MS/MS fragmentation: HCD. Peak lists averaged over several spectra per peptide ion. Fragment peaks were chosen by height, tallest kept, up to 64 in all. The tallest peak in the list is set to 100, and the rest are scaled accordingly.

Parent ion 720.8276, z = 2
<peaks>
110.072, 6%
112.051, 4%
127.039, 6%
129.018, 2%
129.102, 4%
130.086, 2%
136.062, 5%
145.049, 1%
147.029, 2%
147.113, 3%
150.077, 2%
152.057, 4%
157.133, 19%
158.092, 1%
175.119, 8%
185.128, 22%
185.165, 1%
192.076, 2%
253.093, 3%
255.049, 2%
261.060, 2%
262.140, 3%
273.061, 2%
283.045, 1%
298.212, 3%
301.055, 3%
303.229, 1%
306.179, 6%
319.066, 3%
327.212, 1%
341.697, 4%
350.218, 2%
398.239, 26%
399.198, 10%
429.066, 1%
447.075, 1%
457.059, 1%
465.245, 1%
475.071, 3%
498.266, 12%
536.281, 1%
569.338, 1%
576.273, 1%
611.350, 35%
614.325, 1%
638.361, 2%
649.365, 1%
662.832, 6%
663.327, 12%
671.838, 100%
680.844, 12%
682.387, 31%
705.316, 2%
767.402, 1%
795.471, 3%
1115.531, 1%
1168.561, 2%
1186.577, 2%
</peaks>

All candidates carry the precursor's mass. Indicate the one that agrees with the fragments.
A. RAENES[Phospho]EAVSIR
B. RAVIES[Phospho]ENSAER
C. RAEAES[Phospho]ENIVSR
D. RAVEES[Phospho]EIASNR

B

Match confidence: very strong
Identified fragments: y1-NH3 158.092, y1 175.119, b3 327.212, b5 569.338, y5 576.273, b6-H3PO4 638.361, precursor-H3PO4(2+) 671.838, y6 705.316, b7-H3PO4 767.402, y10-H3PO4 1115.531, b11-H3PO4 1168.561, y11-H3PO4 1186.577